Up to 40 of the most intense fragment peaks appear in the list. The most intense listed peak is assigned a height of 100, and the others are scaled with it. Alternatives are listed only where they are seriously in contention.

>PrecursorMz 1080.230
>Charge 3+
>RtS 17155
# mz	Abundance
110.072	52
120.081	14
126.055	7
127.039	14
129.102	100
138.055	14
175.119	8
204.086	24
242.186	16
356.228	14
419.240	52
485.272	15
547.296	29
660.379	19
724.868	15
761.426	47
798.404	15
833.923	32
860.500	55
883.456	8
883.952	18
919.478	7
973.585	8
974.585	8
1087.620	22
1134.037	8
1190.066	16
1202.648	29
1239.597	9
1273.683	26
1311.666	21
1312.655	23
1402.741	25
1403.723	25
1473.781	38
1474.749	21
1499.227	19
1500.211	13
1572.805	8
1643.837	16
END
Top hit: LKNELNEDEILHFAVAEADNIVTLQPFR
Probability correct: 0.99
PTMs: none | Calculated monoisotopic mass: 3237.6670 Da | Share of listed intensity explained: 67% | Bonds covered: 19 of 27 | Protein's organism: Homo sapiens | Observed mass: 3237.668 Da
Interpreted peaks: 110.07 (immonium H) | 120.08 (immonium F) | 175.12 (y1) | 242.19 (b2) | 356.23 (b3) | 419.24 (y3) | 485.27 (b4) | 547.30 (y4) | 660.38 (y5) | 724.87 (b12^2) | 761.43 (y6) | 798.40 (b13^2) | 833.92 (b14^2) | 860.50 (y7) | 883.46 (b15^2) | 973.59 (y8) | 974.59 (y8 iso1) | 1087.62 (y9) | 1202.65 (y10) | 1273.68 (y11) | 1311.67 (b11) | 1312.66 (y23-NH3^2) | 1402.74 (y12) | 1473.78 (y13) | 1499.23 (y26^2)

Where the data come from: Taxonomy: Homo sapiens. Part of the Human Proteome Project chromosome-centric effort to find missing proteins in ejaculated human spermatozoa. Sperm proteins were fractionated and analysed by shotgun LC-MS/MS, with candidate missing proteins validated by targeted LC-SRM and antibody-based methods. Conditions of this sample: material: ejaculated spermatozoa. Proteins were subjected to digestion with trypsin. Fragmentation type: HCD.